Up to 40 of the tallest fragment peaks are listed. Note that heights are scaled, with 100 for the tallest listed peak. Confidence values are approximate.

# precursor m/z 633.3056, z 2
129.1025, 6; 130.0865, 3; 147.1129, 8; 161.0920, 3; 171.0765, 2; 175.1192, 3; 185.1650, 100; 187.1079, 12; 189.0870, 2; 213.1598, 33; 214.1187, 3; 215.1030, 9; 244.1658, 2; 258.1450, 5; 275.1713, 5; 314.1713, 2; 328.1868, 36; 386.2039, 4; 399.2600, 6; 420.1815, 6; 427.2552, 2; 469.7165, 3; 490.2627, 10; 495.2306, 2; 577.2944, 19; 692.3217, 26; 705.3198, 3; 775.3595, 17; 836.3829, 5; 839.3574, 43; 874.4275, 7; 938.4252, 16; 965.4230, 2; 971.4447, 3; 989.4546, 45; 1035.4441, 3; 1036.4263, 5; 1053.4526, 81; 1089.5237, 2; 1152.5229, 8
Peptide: IVDVM(+15.99)DSSQQK
Match confidence: high
PTMs: oxidation on M5 | Chemical formula: C51H88N14O21S | Precursor error: -0.2 ppm | Explained intensity: 94% | Protein's organism: Homo sapiens | Measured neutral mass: 1264.597 Da | Residues the ladder does not order: S8-Q9
Marked peaks: y1-H2O = 129.10, y1-NH3 = 130.09, y1 = 147.11, a2 = 185.17, int. VD-CO = 187.11, b2 = 213.16, int. VD = 215.10, y2-NH3 = 258.15, y2 = 275.17, int. VDV = 314.17, b3 = 328.19, y3-NH3 = 386.20, a4 = 399.26, y7(2+) = 420.18, b4 = 427.26, y8(2+) = 469.72, y4 = 490.26, y5 = 577.29, y6 = 692.32, y7-CH4SO = 775.36, y7 = 839.36, y8-CH4SO = 874.43, y8 = 938.43, y9-CH4SO = 989.45, y9-H2O = 1035.44, y9-NH3 = 1036.43, y9 = 1053.45, y10 = 1152.52

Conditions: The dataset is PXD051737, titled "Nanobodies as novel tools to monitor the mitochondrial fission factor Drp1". Material from Homo sapiens was analysed. Sample details: strain: HEK293; material: cell lysate pull-down (bound fraction); extract: nanotrap immunoprecipitation. The sample was digested using trypsin. The experiment used Q Exactive HF as its mass spectrometer. Charge deconvolution was applied to those fragments whose charge was readable.